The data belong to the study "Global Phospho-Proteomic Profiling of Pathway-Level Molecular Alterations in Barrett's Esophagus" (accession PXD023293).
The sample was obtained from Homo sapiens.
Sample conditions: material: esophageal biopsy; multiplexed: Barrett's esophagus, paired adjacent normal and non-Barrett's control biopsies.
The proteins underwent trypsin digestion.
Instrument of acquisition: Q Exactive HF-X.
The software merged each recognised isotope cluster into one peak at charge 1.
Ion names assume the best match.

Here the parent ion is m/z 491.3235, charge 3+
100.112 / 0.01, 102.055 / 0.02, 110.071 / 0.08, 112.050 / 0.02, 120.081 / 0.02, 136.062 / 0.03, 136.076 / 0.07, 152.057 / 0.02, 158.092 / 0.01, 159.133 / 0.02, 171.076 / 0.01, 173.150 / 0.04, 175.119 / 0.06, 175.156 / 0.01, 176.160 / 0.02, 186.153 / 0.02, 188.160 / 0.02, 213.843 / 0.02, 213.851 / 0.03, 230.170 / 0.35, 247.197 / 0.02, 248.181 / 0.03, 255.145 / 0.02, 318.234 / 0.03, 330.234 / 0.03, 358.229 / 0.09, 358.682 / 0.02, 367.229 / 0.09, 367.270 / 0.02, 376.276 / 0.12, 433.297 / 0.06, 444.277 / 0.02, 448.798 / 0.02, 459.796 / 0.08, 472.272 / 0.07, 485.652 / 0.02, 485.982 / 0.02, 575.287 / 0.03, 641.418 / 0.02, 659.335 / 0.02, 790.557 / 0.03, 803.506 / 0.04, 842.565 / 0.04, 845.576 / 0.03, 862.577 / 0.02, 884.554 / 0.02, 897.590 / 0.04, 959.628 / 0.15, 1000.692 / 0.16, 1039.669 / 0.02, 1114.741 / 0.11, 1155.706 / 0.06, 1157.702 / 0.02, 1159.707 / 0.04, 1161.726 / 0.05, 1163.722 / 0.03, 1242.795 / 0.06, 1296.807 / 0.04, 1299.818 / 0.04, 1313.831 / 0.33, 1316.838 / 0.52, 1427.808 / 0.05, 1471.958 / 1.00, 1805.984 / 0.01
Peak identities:
| m/z | ion |
|---|---|
| 376.276 | y1 +K(tmt) |
| 433.297 | y2 +G |
| 790.557 | y3 +K(tmt) |
| 1000.692 | y5 +PL |
| 1114.741 | y6 +N |
| 358.229 | b1 +(tmt)-Q |
| 472.272 | b2 +N |
| 1039.669 | b5 +PLK(tmt) |
| 330.234 | a1 |
| 444.277 | a2 |
| 485.652 | precursor-NH3+++ |
| 1471.958 | precursor |
| 230.170 | cleaved tag |
| 485.982 | precursor-NH3+++ 13C |
What it could be:
  (tmt)-QNPLK(tmt)GK(tmt), 98%
Monoisotopic mass: 1470.9491 Da | Precursor mass error: -0.3 ppm | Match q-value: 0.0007 | Protein: Zinc finger protein 638 (ZNF638, Q14966) | Organism: Homo sapiens | Observed mass: 1470.949 Da